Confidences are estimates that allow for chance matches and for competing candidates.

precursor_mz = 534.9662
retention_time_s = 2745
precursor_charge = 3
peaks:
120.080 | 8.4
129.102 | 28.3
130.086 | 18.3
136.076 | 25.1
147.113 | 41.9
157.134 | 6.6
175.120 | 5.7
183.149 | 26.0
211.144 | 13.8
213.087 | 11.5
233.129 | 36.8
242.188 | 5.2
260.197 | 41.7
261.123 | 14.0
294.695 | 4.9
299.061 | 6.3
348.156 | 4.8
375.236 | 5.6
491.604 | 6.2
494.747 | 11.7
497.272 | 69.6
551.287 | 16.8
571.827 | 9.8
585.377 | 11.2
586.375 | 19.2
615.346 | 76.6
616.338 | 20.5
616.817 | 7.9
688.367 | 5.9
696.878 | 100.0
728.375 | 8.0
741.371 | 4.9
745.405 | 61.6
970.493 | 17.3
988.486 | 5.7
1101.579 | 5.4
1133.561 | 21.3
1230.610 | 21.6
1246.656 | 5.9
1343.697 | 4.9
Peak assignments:
- 147.113: y1 +K
- 260.197: y2 +I
- 571.827: y10^2
- 615.346: y11^2 +S
- 696.878: y12^2 +Y
- 745.405: y13^2 +P
- 497.272: y13^3
- 211.144: b2 +LP
- 1101.579: b10
- 551.287: b10^2
- 1343.697: b12 +LE
- 129.102: y1-18
- 130.086: y1-17
- 242.188: y2-18
- 688.367: y12-17^2
- 183.149: a2
- 233.129: internal-PY-28
- 261.123: internal-PY
- 348.156: internal-PYS
- 136.076: Imm-Y
Candidate: LPYSAVRGEQLEIK
ID confidence: weak
Close rivals: LPYSAVRGEQIEIK [weak]
These differ only by I and L, which have the same mass.
Neutral mass: 1601.877 Da

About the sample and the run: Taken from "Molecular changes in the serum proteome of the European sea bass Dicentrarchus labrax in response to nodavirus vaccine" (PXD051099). The sample was prepared from Dicentrarchus labrax. Experimental condition: material: blood serum. Peptides were generated by digestion with trypsin. The peptides were measured on Orbitrap Exploris 480.